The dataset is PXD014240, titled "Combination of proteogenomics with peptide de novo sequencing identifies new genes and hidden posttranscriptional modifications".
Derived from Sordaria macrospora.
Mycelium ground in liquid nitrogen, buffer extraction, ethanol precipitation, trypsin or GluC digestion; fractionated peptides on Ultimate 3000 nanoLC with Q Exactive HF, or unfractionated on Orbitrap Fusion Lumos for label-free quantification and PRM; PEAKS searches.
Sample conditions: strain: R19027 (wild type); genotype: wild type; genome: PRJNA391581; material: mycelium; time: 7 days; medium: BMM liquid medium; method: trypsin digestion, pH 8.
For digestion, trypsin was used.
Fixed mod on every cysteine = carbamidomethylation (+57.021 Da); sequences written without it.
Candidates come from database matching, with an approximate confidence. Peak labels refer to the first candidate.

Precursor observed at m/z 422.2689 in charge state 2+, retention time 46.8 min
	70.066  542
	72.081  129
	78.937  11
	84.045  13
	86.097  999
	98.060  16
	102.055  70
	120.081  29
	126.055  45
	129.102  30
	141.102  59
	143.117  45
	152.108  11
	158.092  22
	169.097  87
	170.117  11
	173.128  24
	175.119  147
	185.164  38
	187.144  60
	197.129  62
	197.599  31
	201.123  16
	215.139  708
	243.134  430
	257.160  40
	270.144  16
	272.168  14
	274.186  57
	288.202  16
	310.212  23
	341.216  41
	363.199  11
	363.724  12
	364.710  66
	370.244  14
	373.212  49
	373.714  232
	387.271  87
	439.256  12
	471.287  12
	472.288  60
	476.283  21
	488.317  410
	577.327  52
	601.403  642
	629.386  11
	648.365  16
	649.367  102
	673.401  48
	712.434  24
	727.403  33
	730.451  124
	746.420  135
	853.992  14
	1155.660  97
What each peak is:
- 175.12: y1
- 274.19: y2
- 387.27: y3
- 488.32: y4
- 601.40: y5
- 730.45: y6
- 243.13: b2
- 158.09: y1-NH3
- 257.16: y2-NH3
- 370.24: y3-NH3
- 471.29: y4-NH3
- 712.43: y6-H2O
- 439.26: b4-H2O
- 215.14: a2
- 72.08: V immonium
- 84.05: E-H2O immonium
- 86.10: L/I immonium
- 102.06: E immonium
Top hit: LEITLVR 99%
Calculated mass: 842.5226 Da
Share of listed intensity explained: 64%
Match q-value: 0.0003
From protein: Uncharacterized protein (SMACR_02374, A0A8S8ZKP4)
Measured neutral mass: 842.523 Da